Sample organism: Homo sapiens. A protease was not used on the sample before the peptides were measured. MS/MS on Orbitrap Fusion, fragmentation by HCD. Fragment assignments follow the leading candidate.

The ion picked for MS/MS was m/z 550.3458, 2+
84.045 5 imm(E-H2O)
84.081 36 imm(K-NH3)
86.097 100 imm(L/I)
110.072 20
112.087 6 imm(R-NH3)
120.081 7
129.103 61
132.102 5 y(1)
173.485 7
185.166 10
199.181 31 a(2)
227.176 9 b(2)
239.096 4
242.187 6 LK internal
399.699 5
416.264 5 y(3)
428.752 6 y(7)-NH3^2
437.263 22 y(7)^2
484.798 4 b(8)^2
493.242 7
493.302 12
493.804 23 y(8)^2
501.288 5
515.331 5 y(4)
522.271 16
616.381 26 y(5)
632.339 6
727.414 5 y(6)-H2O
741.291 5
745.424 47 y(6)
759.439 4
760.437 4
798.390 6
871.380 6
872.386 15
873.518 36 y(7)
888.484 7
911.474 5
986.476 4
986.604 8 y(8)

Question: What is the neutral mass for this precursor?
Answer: Taking the proton mass 1.00728 off the m/z and then multiplying by 2 gives 1098.677 Da.

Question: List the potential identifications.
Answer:
1) ILKETVRQI, secure